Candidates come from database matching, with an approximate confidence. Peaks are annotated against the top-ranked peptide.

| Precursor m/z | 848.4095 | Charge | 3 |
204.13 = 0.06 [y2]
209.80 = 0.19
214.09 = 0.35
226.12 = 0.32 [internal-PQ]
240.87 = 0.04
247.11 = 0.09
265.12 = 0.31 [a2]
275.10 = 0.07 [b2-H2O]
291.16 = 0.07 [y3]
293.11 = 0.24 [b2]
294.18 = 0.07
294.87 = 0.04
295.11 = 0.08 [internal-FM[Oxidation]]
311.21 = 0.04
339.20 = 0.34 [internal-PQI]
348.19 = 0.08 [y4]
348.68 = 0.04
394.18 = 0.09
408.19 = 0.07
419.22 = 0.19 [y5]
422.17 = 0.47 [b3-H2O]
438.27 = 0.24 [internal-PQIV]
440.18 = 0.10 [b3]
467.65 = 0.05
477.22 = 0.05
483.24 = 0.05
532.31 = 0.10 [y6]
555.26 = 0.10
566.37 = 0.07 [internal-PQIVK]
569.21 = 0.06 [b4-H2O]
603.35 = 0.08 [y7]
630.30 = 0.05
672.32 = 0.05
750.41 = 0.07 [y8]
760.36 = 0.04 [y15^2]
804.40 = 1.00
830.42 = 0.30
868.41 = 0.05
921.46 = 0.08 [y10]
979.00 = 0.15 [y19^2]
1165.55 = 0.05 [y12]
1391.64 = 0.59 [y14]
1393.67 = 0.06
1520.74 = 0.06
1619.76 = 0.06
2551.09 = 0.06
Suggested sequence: EYFM[Oxidation]PQIVKPEDEGNFAIAGSGK
Chance of being right: 99%
Mods: oxidation on M4
Elemental formula: C114H171N27O37S
Backbone bonds with an ion: 14 of 22
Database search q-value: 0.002
Observed mass: 2542.207 Da
Order not fixed by the main ion series: E1-Y2, P5-V8, P10-E11, D12-E13, G14-N15, G22-K23

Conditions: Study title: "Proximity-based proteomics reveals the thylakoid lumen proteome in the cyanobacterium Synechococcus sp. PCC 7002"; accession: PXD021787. Species in the dataset: Synechococcus sp. and Picosynechococcus sp. PCC 7002. Sample conditions: strain: PCC 7002; material: cells; medium: A+ medium, 37 °C, continuous light; treatment: biotin-phenol 2.5 mM 30 min then H2O2 10 mM 1 min (APEX2 labelling); extract: streptavidin enrichment of biotinylated proteins, on-bead trypsin digest. Cleavage enzyme: trypsin. Acquisition was done on Q Exactive HF-X. The peak lists were processed by MaxQuant, which moves fragments of known charge to their 1+ m/z.